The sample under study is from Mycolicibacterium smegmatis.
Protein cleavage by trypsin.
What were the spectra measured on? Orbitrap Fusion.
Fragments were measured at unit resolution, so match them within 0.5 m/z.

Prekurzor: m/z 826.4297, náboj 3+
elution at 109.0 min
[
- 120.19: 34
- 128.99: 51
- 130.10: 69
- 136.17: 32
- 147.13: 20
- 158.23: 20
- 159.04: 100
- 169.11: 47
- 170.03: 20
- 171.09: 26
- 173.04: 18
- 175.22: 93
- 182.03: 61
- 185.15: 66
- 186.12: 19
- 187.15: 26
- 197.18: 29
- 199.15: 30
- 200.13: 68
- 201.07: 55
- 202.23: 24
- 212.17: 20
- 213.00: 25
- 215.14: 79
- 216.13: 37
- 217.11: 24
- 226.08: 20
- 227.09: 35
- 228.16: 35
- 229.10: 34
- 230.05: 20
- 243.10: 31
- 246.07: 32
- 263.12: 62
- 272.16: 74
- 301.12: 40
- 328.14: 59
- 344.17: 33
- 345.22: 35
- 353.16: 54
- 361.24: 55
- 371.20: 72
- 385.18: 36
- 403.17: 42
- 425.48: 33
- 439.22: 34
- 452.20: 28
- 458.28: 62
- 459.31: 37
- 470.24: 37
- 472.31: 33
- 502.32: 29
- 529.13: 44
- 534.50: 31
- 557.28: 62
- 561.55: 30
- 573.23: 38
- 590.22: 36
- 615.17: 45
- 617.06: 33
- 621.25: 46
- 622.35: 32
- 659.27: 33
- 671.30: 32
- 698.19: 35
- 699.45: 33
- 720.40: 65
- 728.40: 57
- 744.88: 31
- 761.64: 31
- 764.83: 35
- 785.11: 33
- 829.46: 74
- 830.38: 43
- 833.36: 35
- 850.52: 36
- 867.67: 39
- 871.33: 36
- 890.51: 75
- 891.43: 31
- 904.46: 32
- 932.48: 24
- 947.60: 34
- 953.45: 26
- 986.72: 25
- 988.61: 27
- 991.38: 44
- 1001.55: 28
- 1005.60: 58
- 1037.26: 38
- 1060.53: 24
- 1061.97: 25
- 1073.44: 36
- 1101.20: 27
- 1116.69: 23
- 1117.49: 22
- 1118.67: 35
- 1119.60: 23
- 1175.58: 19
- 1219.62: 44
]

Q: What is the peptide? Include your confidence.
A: DM(+15.99)PVGVLVGSWTTIDGLVYSVPR
Match probability: 99%

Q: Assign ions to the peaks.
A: immonium W = 159.04; y1 = 175.22; y8 = 890.51; y2 = 272.16; y3 = 371.20; y6 = 720.40; b2 = 263.12; y4 = 458.28; y9 = 1005.60; b7 = 728.40; y5 = 621.25; y11 = 1219.62; y7 = 833.36; y10 = 1118.67; immonium Y = 136.17; y8 13C = 891.43; y9-NH3 = 988.61; b10-H2O = 953.45; y17 2+ = 932.48; y10 13C = 1119.60

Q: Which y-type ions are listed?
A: y1, y2, y3, y4, y5, y6, y7, y8, y9, y10, y11 and y17.

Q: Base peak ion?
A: The peak at m/z 159.04 is immonium W: the immonium ion of tryptophan.

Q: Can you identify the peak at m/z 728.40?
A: Assignment for m/z 728.40: b7, i.e. the first 7 residues (DMPVGVL), charge 1+.